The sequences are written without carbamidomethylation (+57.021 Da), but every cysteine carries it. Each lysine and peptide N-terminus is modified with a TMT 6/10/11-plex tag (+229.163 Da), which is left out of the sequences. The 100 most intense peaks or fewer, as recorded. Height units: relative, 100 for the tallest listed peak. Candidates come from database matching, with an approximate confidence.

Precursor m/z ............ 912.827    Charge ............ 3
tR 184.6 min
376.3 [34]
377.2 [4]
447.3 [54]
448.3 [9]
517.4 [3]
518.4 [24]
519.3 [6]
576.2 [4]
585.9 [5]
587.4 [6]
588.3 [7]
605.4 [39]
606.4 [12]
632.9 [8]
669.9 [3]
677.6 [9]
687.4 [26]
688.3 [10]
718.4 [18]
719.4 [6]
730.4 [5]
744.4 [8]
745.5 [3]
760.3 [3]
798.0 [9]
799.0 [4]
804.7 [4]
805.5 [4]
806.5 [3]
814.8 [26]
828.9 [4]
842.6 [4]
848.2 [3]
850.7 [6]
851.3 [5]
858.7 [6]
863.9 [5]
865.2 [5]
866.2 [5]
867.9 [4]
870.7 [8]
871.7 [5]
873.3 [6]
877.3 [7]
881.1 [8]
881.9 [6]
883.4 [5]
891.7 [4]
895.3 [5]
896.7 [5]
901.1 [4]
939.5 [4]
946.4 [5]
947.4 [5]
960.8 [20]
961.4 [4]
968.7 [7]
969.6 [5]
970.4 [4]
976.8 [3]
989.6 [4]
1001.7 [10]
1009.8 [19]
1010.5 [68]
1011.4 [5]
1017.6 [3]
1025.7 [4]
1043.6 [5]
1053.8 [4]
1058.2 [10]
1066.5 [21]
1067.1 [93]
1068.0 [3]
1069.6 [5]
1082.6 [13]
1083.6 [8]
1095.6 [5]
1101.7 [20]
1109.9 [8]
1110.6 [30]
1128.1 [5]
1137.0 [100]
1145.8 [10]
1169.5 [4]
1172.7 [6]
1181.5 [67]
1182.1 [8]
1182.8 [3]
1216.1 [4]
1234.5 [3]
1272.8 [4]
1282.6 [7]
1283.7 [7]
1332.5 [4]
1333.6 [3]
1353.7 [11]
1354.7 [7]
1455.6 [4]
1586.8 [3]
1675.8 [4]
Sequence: ATDAVGPQLSLANCYEVLSAAK (confidence 0.99)
Chemical formula: C114[13C]8H200N28[15N]2O38S | Calculated mass: 2735.4570 Da | Matched intensity: 44% | Bonds covered: 13 of 21 | Protein match: Kelch repeat and BTB domain-containing protein 11 (KBTBD11, O94819) | Taxon: Homo sapiens | Measured neutral mass: 2735.459 Da
Peak annotations: 376.3 = y1, 447.3 = y2, 518.4 = y3, 605.4 = y4, 718.4 = y5, 1025.7 = y17++, 517.4 = b3, 588.3 = b4, 687.4 = b5, 744.4 = b6, 1082.6 = b9, 1353.7 = b12, 677.6 = b12++, 814.8 = b14++, 960.8 = b16++, 1009.8 = b17++, 1145.8 = b20++, 1181.5 = b21++, 587.4 = y4-H2O, 632.9 = b11-H2O++, 1101.7 = y19-H2O++ or b19-NH3++, 377.2 = y1 isotope, 448.3 = y2 isotope, 519.3 = y3 isotope, 606.4 = y4 isotope, 688.3 = b5 isotope, 719.4 = y5 isotope, 745.5 = b6 isotope, 1083.6 = b9 isotope, 1354.7 = b12 isotope

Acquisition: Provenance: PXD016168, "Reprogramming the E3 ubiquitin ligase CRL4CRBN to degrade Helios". This sample is of Homo sapiens origin. Conditions of this sample: run type: fraction series; strain: Jurkat; material: cells; health: T-cell acute lymphoblastic leukemia cell line; time: 4 hours; tmt channels: vehicle (DMSO) x3, ALV1 1 µM, ALV2 1 µM; fraction: 5. Protein cleavage by trypsin. Mass spectrometer Orbitrap Fusion Lumos, fragmentation CID. Low-resolution MS/MS; allow 0.5 m/z on fragment masses.